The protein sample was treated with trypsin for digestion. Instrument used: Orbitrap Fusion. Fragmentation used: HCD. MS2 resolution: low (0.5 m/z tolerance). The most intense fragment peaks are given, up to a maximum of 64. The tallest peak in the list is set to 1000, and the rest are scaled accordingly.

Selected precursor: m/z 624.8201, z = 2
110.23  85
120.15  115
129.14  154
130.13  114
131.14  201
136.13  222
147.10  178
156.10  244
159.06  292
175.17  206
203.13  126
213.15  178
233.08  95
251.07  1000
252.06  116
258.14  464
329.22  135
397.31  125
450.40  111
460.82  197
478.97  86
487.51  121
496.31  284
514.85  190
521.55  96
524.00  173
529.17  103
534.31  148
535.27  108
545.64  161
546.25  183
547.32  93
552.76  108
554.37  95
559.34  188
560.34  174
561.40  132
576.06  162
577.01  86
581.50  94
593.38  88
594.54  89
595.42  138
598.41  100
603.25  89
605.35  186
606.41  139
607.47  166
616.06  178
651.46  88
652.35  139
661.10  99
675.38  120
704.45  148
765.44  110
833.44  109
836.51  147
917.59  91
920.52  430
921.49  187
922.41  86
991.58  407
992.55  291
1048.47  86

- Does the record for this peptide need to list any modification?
  None to report.

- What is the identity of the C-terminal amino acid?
  H = histidine.

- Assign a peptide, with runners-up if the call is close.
    SAVASEVAHQLH [0.99]

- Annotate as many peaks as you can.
  y1 = 156.10; y3 = 397.31; y4 = 534.31; y5 = 605.35; y6 = 704.45; y7 = 833.44; y8 = 920.52; y8(2+) = 460.82; y9 = 991.58; y9(2+) = 496.31; y11(2+) = 581.50; b2 = 159.06; b3 = 258.14; b4 = 329.22; y2-H2O = 251.07; a2 = 131.14; prec-H2O(2+) = 616.06; imm. H = 110.23; y8 iso1 = 921.49; y9 iso1 = 992.55

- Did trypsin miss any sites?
  Missed cleavages: none.

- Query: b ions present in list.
  b2, b3 and b4.